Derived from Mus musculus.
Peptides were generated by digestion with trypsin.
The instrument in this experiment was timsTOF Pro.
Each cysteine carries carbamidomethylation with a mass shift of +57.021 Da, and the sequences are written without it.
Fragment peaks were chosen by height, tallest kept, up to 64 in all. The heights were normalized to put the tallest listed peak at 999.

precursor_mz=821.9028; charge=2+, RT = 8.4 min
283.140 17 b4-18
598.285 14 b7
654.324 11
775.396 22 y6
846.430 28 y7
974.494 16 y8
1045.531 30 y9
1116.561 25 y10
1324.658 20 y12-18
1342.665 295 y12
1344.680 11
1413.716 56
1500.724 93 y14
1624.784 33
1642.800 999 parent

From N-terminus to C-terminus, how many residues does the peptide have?
The peptide has 16 residues.

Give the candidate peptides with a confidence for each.
AASAPEAAQAEEDRVK
Chance of being right: 99%